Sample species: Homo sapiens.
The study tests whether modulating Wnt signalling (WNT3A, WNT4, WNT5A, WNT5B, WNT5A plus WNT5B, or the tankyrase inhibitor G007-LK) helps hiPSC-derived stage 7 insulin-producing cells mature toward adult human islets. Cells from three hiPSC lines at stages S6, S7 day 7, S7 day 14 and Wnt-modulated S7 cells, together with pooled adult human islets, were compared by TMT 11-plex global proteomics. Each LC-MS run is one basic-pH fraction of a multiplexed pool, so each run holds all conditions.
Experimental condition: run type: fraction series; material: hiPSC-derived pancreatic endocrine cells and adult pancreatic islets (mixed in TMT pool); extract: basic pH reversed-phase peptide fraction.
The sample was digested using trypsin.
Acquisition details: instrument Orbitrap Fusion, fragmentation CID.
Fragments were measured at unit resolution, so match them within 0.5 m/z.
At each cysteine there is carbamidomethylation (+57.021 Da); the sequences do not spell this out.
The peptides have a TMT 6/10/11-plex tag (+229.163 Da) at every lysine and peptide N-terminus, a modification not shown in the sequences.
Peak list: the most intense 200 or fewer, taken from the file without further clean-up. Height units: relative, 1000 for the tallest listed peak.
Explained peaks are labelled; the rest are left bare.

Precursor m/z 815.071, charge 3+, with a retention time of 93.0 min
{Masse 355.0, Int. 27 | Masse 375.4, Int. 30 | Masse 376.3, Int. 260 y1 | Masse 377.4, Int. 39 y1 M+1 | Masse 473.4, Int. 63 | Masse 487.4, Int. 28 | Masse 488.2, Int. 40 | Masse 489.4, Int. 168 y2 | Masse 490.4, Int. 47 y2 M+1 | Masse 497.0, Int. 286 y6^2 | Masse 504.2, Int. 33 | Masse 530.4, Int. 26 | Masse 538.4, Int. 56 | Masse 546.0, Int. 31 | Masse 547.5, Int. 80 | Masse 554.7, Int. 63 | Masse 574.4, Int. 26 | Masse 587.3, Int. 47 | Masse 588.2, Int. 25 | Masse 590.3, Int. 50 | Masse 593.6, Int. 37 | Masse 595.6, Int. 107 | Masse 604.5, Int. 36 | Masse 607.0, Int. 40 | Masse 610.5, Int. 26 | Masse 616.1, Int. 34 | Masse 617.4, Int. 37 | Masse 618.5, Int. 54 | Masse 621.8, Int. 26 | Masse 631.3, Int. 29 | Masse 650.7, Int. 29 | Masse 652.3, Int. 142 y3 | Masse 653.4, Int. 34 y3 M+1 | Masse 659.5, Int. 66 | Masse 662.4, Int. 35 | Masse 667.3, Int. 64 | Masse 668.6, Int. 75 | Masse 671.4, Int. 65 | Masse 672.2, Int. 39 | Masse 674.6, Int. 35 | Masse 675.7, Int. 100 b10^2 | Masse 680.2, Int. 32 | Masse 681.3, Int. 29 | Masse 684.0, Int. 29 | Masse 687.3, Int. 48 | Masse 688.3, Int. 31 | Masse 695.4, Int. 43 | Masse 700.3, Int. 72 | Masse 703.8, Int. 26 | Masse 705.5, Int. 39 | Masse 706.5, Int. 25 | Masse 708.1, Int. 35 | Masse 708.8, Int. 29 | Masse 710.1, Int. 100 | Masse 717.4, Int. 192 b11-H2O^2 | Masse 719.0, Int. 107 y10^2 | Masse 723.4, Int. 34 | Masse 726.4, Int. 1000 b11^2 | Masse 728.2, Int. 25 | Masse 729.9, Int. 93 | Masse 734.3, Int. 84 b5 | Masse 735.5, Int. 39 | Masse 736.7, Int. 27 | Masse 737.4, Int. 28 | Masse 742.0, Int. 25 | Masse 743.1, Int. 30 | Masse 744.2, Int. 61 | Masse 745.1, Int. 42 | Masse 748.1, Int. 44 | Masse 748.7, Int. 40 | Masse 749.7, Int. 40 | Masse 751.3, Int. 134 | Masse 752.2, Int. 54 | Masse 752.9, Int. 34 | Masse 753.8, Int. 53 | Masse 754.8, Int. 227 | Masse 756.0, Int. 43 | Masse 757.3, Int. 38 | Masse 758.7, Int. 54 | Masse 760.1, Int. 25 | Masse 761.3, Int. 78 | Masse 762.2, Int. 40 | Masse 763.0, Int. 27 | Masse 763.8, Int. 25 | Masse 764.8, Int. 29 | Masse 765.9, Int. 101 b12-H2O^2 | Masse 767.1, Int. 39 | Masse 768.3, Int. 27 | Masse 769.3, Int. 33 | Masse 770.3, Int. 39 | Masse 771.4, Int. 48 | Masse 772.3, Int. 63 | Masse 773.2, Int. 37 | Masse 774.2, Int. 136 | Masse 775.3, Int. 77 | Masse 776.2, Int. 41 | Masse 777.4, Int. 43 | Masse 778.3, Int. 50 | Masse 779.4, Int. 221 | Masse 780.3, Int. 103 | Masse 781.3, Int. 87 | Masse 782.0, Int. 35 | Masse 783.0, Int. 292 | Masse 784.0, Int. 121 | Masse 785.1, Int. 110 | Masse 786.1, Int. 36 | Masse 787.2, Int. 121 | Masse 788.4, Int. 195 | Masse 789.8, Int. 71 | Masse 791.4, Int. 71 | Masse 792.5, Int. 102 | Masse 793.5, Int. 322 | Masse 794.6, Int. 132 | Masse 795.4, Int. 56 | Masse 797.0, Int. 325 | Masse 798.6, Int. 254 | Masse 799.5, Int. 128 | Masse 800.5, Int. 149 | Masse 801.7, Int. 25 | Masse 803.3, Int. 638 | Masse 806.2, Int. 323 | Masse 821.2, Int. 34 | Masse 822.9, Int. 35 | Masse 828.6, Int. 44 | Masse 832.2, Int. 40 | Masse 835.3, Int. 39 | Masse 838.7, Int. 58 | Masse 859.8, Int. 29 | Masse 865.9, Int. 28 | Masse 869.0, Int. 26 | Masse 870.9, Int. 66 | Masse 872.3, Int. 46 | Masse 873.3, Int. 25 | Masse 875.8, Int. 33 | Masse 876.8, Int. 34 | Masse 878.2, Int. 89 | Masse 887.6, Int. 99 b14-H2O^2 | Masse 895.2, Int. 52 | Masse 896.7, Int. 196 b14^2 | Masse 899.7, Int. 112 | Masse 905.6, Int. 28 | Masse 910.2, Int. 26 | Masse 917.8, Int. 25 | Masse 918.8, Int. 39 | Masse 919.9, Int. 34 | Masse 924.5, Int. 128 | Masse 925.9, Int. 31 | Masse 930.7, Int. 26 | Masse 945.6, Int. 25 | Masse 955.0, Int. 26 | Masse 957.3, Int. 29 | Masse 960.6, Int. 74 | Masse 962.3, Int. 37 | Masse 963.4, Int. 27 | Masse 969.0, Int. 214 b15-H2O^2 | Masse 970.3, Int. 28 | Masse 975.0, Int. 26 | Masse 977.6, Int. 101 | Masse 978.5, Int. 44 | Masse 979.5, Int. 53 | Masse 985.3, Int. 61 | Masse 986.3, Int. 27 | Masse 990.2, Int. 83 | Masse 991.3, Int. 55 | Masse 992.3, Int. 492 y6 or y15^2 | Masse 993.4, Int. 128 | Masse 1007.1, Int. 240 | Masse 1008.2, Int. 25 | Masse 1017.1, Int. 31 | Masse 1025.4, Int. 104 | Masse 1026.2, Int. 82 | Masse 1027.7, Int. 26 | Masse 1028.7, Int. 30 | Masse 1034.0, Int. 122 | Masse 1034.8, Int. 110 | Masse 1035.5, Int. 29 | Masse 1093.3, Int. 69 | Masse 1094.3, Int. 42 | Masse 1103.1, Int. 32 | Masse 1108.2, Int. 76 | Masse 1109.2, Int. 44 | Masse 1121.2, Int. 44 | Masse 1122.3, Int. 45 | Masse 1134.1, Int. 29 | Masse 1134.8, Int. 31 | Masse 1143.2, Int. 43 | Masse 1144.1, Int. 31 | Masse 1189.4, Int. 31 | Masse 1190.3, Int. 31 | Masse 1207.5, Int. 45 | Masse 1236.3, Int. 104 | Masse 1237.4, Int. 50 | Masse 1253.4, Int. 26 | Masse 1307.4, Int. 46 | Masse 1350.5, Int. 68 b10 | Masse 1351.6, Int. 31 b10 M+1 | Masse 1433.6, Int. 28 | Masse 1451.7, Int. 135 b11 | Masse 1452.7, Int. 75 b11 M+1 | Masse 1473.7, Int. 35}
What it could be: {"ACTGDSWTQNTPNEYIK": 0.99}
PTMs: only the fixed ones | Elemental formula: C100[13C]8H165N25[15N]2O35S | Calculated mass: 2442.1891 Da | Backbone bonds with an ion: 7 of 16 | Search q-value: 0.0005 | From protein: Microtubule cross-linking factor 2 (MTCL2, O94964) | Protein positions: 963-979 | Protein's organism: Homo sapiens